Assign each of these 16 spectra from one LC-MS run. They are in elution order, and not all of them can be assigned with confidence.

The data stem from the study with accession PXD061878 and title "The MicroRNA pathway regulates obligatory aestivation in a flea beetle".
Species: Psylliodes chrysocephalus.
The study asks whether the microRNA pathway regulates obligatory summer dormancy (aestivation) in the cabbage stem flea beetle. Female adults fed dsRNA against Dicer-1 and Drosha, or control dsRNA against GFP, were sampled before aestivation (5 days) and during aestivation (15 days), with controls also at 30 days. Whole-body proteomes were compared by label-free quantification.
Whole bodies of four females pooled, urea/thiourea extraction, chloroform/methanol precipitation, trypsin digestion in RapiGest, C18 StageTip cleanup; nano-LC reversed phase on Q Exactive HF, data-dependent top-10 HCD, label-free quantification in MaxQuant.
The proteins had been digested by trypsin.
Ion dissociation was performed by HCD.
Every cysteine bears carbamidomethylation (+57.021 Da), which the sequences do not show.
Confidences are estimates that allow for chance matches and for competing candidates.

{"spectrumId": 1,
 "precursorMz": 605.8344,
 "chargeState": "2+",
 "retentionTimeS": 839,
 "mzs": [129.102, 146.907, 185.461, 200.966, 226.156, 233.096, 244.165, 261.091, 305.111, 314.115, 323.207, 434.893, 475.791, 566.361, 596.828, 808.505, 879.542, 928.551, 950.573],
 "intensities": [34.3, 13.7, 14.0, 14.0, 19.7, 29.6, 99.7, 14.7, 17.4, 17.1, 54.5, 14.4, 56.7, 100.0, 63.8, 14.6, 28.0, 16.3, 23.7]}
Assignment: EMAANKPPKPK (prob. 0.95)
Chemical formula: C53H91N15O15S; Taxon: Psylliodes chrysocephalus; Residues whose order the peaks leave open: E1-M2, N5-K6, P7-K9, P10-K11
Fragment annotation: 244.165 [y2]; 566.361 [y5]; 808.505 [y7]; 879.542 [y8]; 950.573 [y9]; 475.791 [y9++]; 261.091 [b2]; 129.102 [y1-H2O]; 226.156 [y2-H2O]; 314.115 [b3-H2O]; 233.096 [a2]; 596.828 [precursor-H2O++]; 323.207 [KPP internal]

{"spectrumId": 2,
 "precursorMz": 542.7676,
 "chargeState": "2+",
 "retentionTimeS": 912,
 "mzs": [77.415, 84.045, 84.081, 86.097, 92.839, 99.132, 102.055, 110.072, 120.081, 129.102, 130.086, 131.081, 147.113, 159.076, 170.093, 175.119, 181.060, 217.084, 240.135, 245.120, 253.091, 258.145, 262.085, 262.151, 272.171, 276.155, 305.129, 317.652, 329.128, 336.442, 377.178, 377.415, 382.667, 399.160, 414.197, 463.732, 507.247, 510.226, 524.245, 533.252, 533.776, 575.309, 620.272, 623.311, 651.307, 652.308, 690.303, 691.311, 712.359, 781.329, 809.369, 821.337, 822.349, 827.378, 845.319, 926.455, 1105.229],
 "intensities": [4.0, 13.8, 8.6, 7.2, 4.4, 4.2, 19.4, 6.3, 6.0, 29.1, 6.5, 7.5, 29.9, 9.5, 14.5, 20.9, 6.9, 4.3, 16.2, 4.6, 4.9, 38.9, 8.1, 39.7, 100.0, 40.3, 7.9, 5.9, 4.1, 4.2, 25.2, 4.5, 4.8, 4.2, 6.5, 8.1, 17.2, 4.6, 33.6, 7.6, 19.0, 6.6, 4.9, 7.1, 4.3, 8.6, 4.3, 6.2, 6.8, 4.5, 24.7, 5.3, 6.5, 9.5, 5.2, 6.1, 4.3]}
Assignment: no confident match

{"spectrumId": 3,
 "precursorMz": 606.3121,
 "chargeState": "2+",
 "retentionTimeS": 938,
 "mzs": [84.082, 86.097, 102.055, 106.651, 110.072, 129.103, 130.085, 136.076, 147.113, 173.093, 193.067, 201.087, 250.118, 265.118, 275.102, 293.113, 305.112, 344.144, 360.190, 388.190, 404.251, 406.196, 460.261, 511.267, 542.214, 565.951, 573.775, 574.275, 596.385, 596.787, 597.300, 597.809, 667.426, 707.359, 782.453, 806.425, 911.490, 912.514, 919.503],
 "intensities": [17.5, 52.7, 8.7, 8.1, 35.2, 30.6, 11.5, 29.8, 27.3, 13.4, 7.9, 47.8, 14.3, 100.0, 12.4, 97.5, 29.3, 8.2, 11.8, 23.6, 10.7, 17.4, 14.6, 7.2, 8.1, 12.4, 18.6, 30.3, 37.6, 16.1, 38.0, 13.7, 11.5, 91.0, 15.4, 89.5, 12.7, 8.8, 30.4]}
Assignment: EYIVTSDKEK (prob. 0.85)
Chemical formula: C53H86N12O20; Taxon: Psylliodes chrysocephalus; Residues whose order the peaks leave open: E1-Y2, T5-D7, K8-E9
Fragment annotation: 147.113 [y1]; 404.251 [y3]; 707.359 [y6]; 806.425 [y7]; 919.503 [y8]; 460.261 [y8++]; 293.113 [b2]; 406.196 [b3]; 129.103 [y1-H2O]; 130.085 [y1-NH3]; 275.102 [b2-H2O]; 388.190 [b3-H2O]; 102.055 [a1]; 265.118 [a2]; 597.300 [precursor-H2O++]; 84.082 [imm K-NH3]; 86.097 [imm L/I]; 136.076 [imm Y]
Probable second peptide in the scan: AEVEDAPPVKR (2+, m/z 605.83): 201.087 [b2]; 596.385 [y5]; 667.426 [y6]; 782.453 [y7]; 911.490 [y8]

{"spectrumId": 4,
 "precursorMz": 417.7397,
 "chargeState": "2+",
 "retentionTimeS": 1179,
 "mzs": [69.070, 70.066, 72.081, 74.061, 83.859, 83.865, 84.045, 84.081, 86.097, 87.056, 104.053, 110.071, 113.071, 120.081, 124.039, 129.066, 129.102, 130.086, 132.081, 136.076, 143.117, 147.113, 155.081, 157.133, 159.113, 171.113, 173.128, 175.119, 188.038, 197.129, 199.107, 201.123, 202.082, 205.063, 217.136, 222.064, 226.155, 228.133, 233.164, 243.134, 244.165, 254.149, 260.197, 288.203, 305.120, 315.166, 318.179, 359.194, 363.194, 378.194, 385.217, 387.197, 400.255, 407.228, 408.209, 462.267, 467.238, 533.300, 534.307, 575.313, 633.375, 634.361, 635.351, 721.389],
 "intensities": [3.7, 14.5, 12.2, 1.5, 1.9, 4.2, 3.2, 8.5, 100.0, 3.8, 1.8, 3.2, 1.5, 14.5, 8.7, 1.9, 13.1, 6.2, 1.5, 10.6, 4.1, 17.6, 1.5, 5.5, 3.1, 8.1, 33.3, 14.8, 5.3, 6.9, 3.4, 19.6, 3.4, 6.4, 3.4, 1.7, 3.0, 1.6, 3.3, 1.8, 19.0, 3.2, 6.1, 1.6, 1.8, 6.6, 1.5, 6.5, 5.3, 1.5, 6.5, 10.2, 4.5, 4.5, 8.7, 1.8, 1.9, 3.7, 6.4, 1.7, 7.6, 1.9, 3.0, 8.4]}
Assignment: ISNIYPK (prob. 0.85)
Chemical formula: C39H63N9O11; Taxon: Psylliodes chrysocephalus; Residues whose order the peaks leave open: none
Fragment annotation: 147.113 [y1]; 244.165 [y2]; 407.228 [y3]; 634.361 [y5]; 721.389 [y6]; 201.123 [b2]; 315.166 [b3]; 129.102 [y1-H2O]; 130.086 [y1-NH3]; 226.155 [y2-H2O]; 173.128 [a2]; 202.082 [SN internal]; 228.133 [NI internal]; 70.066 [imm P]; 84.081 [imm K-NH3]; 86.097 [imm L/I]; 87.056 [imm N]; 136.076 [imm Y]

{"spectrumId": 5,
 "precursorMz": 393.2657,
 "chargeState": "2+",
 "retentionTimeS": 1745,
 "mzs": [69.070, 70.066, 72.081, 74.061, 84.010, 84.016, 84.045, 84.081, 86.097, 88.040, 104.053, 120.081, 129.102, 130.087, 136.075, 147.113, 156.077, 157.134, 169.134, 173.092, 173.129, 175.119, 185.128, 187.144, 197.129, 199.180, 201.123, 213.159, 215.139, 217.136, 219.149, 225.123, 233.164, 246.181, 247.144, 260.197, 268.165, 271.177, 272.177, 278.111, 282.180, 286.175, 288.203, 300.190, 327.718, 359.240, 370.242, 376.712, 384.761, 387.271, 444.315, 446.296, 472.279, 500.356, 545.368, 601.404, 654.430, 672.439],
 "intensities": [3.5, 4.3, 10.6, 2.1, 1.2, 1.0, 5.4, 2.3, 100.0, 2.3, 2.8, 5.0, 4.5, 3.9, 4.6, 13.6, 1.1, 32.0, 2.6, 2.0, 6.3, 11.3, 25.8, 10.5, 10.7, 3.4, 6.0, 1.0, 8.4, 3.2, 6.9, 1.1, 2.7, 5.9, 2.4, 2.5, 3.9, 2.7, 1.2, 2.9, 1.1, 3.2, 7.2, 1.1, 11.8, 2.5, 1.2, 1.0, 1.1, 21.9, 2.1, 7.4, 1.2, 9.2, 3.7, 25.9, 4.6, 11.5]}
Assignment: IATIVIR (prob. 0.95)
Chemical formula: C36H68N10O9; Taxon: Psylliodes chrysocephalus; Residues whose order the peaks leave open: none
Fragment annotation: 175.119 [y1]; 288.203 [y2]; 387.271 [y3]; 500.356 [y4]; 601.404 [y5]; 672.439 [y6]; 185.128 [b2]; 286.175 [b3]; 271.177 [y2-NH3]; 370.242 [y3-NH3]; 654.430 [y6-H2O]; 327.718 [y6-H2O++]; 268.165 [b3-H2O]; 157.134 [a2]; 173.092 [AT internal]; 187.144 [TI-CO internal]; 197.129 [TI-H2O internal]; 213.159 [IV internal]; 215.139 [TI internal]; 72.081 [imm V]; 74.061 [imm T]; 86.097 [imm L/I]

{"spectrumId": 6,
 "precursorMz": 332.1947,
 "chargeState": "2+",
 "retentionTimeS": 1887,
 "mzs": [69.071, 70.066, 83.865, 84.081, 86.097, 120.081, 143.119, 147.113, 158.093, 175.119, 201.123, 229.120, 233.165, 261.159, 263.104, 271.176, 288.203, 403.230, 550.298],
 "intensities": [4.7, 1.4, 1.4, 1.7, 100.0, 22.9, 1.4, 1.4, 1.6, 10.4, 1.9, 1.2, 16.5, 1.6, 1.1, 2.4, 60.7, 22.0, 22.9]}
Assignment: no reliable match

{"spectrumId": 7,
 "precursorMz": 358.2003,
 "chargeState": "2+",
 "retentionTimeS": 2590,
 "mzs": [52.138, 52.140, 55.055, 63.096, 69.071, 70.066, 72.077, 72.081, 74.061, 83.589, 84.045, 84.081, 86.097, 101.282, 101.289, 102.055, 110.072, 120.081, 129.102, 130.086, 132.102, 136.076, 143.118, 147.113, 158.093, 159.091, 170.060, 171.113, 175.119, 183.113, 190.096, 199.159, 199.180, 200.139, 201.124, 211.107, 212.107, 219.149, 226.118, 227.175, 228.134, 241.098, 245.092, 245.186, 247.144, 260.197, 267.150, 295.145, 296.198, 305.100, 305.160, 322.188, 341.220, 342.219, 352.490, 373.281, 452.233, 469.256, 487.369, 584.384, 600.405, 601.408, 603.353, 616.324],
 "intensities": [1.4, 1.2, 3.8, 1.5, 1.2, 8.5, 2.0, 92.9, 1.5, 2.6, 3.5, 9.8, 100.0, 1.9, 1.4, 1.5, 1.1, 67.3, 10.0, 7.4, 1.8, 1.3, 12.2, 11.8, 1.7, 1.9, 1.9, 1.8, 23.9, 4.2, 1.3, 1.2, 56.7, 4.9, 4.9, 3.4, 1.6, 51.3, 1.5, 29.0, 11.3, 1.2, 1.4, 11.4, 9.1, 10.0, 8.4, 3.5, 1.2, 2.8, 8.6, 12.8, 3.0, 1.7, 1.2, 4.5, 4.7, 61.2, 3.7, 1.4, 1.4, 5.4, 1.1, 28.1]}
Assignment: none found

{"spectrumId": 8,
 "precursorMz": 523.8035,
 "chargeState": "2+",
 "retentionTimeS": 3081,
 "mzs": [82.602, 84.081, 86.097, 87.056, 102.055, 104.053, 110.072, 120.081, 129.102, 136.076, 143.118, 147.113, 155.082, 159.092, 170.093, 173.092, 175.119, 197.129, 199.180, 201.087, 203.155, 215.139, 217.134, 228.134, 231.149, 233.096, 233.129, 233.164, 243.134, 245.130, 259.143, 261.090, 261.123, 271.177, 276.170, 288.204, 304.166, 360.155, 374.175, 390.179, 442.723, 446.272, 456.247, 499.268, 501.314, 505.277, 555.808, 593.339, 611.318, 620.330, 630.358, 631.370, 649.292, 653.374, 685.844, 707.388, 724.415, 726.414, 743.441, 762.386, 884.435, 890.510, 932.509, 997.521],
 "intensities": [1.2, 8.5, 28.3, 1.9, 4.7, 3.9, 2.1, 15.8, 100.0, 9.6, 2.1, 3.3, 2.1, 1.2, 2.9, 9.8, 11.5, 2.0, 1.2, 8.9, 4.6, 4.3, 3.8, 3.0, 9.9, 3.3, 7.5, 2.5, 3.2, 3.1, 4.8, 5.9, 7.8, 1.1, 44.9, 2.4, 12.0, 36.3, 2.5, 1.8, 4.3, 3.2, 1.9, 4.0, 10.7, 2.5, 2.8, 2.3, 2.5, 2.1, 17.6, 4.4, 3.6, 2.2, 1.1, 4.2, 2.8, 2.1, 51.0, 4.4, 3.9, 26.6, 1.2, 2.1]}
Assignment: unassigned

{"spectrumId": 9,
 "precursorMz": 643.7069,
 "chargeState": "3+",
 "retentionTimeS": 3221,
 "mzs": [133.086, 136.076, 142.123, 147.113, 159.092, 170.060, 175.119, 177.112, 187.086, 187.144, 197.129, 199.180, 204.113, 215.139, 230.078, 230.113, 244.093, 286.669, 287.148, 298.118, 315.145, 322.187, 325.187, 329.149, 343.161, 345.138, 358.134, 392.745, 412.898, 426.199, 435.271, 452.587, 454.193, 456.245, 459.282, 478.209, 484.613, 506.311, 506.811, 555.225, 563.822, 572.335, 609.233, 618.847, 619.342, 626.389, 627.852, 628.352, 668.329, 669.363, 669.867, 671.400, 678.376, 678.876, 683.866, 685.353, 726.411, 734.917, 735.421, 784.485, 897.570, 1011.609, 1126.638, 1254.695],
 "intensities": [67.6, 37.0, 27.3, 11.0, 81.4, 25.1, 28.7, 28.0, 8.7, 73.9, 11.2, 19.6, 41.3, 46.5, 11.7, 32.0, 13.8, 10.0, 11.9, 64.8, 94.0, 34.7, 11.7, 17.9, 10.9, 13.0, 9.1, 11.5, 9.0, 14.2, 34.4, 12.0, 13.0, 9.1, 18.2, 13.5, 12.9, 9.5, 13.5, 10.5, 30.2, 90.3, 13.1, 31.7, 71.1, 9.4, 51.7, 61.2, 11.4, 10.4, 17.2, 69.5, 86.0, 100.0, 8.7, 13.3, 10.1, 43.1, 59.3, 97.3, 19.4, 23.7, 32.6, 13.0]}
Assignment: unidentified

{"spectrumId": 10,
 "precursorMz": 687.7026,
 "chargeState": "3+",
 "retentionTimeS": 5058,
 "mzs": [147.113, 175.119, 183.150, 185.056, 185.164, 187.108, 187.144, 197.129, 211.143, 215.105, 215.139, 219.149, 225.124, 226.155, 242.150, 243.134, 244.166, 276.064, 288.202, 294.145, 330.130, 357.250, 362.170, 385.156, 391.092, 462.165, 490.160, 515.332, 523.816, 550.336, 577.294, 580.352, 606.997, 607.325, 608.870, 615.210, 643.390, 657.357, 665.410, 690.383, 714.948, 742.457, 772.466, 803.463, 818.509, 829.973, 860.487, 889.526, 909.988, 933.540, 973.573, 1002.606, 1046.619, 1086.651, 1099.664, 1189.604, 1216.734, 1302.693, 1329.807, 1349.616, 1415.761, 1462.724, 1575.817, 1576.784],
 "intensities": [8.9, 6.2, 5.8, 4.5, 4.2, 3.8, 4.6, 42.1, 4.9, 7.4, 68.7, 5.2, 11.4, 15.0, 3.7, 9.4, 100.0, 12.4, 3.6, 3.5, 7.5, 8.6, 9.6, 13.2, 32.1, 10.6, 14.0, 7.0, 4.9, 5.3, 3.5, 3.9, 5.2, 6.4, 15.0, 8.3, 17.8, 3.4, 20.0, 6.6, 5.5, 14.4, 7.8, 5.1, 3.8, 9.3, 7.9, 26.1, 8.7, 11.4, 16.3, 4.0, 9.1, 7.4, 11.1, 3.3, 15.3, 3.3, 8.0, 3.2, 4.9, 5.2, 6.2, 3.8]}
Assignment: unassigned

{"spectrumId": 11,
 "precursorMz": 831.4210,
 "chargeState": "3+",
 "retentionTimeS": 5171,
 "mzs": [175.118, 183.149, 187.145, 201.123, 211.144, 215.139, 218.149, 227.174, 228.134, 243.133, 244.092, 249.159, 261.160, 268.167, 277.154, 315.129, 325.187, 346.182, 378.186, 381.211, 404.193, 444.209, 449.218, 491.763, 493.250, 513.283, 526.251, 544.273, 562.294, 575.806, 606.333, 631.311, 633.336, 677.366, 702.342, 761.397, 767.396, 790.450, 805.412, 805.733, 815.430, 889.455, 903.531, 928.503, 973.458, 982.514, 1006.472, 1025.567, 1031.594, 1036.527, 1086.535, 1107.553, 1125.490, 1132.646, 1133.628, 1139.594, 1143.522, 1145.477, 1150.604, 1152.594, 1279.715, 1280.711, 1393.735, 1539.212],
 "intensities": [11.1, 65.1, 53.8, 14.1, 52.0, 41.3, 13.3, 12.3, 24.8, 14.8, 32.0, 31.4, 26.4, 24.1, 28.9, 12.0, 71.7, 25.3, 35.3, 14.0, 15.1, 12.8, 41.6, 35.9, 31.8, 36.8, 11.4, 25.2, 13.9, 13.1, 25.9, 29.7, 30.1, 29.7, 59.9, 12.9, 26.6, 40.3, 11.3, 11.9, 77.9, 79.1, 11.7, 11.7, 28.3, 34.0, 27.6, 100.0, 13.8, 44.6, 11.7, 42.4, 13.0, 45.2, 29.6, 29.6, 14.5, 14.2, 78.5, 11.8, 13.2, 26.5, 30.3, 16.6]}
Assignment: LYTFLECDTPLNPLLASYFSK (prob. 0.99)
Chemical formula: C117H174N24O34S; Taxon: Psylliodes chrysocephalus; Residues whose order the peaks leave open: L1-Y2, T3-E6, C7-T9, P10-L11, F19-K21
Fragment annotation: 381.211 [y3]; 544.273 [y4]; 631.311 [y5]; 702.342 [y6]; 815.430 [y7]; 928.503 [y8]; 1025.567 [y9]; 513.283 [y9++]; 1139.594 [y10]; 277.154 [b2]; 767.396 [b6]; 1143.522 [b9]; 1125.490 [b9-H2O]; 249.159 [a2]; 325.187 [PLN internal]

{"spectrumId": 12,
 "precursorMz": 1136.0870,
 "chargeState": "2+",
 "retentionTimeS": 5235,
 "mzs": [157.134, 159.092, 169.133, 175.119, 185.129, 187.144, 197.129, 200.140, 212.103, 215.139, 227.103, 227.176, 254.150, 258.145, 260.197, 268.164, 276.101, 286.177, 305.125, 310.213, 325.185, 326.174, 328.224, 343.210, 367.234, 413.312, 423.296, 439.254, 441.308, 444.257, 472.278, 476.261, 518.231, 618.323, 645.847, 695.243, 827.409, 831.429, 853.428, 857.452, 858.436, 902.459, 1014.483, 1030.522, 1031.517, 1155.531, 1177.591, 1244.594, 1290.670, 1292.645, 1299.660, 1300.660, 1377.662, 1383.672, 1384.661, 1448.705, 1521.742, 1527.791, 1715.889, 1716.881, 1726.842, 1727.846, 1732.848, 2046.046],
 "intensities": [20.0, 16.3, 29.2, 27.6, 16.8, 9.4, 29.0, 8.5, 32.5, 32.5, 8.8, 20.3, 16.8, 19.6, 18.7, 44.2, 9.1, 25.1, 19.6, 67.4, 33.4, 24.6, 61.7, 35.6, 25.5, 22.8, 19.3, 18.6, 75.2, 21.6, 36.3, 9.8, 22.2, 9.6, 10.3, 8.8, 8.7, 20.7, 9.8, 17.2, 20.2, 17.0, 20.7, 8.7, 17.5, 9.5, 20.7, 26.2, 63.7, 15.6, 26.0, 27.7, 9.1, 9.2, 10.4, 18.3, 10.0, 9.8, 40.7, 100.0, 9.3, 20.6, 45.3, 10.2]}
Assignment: unknown

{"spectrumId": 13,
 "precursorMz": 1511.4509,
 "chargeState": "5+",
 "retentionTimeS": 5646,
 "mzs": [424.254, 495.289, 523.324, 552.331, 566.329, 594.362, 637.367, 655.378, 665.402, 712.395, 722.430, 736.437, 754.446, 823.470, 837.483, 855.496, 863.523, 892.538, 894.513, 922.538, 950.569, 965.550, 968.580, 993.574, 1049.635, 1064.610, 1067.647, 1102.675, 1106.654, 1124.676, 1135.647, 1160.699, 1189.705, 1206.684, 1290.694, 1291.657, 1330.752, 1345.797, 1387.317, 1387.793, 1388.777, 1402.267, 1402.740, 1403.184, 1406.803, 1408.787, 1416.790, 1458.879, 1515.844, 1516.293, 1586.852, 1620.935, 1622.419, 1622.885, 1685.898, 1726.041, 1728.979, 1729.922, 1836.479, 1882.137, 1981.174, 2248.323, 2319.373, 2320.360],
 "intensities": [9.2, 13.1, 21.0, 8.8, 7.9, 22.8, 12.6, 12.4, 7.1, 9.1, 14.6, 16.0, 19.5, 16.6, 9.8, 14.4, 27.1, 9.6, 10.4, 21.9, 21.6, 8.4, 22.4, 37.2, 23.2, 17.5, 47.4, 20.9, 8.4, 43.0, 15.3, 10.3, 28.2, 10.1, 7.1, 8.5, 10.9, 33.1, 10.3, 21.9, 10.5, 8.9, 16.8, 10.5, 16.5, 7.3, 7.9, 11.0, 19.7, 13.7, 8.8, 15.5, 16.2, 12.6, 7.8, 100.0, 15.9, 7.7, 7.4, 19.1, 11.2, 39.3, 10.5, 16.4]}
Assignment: not identified

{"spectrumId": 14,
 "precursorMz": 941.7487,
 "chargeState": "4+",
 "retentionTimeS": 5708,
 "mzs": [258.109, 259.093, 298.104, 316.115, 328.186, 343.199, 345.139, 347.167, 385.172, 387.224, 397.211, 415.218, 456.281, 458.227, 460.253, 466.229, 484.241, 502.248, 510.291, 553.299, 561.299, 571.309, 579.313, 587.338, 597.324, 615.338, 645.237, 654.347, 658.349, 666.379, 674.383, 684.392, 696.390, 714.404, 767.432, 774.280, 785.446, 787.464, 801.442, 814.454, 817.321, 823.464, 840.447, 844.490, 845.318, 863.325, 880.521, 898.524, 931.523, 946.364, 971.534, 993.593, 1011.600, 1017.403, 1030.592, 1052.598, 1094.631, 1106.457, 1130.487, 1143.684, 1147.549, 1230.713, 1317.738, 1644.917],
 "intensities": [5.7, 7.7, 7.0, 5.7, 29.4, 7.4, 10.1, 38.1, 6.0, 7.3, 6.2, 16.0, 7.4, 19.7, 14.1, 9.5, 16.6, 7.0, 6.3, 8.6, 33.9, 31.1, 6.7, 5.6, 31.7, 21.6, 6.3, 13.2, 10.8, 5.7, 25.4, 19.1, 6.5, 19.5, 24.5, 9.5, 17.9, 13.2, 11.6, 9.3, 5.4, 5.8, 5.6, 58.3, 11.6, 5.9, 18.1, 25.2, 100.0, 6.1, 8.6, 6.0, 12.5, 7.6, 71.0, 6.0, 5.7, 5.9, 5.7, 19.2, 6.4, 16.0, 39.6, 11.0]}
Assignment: no reliable match

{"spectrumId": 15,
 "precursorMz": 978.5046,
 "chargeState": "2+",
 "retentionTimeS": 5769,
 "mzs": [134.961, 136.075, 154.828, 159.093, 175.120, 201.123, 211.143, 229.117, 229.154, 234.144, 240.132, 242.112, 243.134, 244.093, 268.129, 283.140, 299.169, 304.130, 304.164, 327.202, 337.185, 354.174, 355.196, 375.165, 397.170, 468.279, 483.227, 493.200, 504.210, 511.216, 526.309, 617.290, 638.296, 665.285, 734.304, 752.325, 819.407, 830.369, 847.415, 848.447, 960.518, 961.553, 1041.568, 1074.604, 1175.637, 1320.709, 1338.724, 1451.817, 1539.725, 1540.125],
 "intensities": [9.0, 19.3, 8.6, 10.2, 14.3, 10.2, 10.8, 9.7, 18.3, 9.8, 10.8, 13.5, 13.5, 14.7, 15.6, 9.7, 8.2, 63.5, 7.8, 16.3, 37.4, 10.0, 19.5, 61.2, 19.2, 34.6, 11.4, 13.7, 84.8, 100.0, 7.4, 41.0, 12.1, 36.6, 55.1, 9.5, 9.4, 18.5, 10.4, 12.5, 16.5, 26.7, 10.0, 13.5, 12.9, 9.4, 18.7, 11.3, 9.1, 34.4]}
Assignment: no reliable match

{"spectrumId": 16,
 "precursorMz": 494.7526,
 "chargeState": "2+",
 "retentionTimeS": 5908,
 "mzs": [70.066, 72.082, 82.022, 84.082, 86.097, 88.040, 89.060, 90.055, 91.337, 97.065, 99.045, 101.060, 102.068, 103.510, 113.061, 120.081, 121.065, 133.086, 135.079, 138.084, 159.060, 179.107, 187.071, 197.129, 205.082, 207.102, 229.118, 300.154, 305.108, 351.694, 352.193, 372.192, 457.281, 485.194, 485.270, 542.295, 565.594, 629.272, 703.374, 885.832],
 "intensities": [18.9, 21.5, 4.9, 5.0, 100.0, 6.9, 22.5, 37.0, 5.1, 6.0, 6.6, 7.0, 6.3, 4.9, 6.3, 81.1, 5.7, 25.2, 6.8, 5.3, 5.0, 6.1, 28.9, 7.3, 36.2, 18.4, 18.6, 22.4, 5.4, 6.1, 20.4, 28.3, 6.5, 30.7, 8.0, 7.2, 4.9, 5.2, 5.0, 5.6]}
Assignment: [Gln->pyro-Glu]-QLFLGEIDA (prob. 0.70)
Fragment annotation: 90.055 [y1]; 205.082 [y2]; 372.192 [b3]; 485.270 [b4]; 542.295 [b5]; 187.071 [y2-H2O]; 300.154 [y3-H2O]; 197.129 [a2]; 457.281 [a4]; 229.118 [ID internal]; 86.097 [imm L/I]; 88.040 [imm D]; 120.081 [imm F]